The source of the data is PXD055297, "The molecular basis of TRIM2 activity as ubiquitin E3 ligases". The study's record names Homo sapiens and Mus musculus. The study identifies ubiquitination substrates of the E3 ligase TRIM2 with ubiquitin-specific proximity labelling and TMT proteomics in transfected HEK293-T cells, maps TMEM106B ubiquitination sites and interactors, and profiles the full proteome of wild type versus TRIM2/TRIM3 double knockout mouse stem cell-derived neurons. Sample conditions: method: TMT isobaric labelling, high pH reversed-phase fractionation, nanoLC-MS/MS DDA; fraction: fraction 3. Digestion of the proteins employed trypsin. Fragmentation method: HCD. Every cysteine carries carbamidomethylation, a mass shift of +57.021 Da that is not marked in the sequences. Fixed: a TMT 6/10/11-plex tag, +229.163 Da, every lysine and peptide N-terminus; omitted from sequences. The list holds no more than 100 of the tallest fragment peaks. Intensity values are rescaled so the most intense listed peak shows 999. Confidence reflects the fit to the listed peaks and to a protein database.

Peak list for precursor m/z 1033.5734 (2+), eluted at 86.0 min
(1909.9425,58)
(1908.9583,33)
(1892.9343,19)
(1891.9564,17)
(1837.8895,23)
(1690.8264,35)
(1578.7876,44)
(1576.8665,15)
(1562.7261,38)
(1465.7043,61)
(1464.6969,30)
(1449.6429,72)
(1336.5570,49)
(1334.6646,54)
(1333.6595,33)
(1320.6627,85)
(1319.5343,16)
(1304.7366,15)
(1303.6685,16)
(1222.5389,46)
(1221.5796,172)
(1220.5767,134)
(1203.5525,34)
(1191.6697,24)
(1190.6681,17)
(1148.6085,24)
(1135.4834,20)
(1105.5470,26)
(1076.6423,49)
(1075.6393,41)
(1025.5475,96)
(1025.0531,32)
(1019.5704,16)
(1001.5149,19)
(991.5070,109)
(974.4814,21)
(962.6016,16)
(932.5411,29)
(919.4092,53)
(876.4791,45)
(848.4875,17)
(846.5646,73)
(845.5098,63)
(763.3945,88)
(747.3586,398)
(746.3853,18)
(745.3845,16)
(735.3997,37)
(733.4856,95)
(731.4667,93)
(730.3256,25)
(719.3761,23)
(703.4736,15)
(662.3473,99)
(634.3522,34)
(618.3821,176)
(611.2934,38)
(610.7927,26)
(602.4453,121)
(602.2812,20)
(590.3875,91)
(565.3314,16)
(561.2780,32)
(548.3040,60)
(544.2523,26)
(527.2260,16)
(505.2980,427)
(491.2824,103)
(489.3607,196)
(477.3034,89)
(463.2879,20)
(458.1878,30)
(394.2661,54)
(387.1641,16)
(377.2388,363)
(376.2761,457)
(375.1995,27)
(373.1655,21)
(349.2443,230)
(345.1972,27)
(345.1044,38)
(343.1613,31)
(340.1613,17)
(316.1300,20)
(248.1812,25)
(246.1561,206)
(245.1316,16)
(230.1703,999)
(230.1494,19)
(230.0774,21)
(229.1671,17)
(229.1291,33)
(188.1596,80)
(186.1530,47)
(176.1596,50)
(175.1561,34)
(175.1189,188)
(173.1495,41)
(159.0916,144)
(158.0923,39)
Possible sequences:
1) FNGNTLDNDIMLIK - 0.99
PTMs: only the fixed ones
Share of listed intensity explained: 51%
Bonds covered: 13 of 13
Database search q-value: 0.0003
Species: Sus scrofa
Peptide ends: one end was not made by the enzyme
Stretches of unproven order: none
Ions assigned: 230.1703 [tag ion], 343.1613 [int(LDN)], 345.1044 [int(DND)], 349.2443 [a1+], 376.2761 [y1+], 377.2388 [b1+], 387.1641 [int(NGNT)], 458.1878 [int(LDND)], 463.2879 [a2+], 489.3607 [y2+], 491.2824 [b2+], 548.3040 [b3+], 602.4453 [y3+], 634.3522 [a4+], 662.3473 [b4+], 733.4856 [y4+], 735.3997 [a5+], 745.3845 [b5-H2O+], 763.3945 [b5+], 846.5646 [y5+], 848.4875 [a6+], 876.4791 [b6+], 974.4814 [b7-NH3+], 991.5070 [b7+], 1025.0531 [precursor-NH3++], 1075.6393 [y7+], 1076.6423 [y7+ 13C], 1105.5470 [b8+], 1190.6681 [y8+], 1191.6697 [y8+ 13C], 1203.5525 [b9-NH3+], 1220.5767 [b9+], 1221.5796 [b9+ 13C], 1333.6595 [b10+], 1464.6969 [b11+]